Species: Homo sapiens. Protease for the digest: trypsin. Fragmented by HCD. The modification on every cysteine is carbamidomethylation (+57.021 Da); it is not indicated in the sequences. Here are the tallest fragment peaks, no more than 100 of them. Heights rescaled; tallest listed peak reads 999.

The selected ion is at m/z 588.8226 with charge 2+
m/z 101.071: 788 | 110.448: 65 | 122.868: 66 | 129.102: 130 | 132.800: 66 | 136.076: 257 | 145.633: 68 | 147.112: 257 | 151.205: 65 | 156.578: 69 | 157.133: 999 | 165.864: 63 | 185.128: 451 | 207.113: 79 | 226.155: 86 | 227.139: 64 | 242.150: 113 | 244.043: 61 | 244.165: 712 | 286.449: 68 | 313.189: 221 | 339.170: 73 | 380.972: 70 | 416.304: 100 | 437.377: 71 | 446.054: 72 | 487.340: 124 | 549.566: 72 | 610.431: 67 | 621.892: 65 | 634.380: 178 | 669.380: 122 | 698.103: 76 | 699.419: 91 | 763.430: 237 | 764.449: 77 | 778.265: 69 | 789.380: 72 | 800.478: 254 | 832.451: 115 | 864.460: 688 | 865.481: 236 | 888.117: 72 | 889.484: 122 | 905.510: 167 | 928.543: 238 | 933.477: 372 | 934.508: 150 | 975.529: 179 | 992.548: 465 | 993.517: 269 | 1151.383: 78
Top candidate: ALQTEM[Oxidation]ARIK
Conf.: 99%
Mods: oxidation on M6 | Calculated mass: 1175.6332 Da | Precursor error: -2.2 ppm | Matched intensity: 41% | Cleavages seen: 6 of 9 | From protein: Mannose-binding protein C (MBL2, P11226) | Location: 114-123 | Measured neutral mass: 1175.631 Da
What each peak is: 101.071: immonium Q, 129.102: y(1)-H2O, 147.112: y(1), 157.133: a(2), 185.128: b(2), 313.189: b(3), 416.304: y(3), 487.340: y(4), 634.380: y(5), 699.419: y(6)-CH4SO, 864.460: y(7)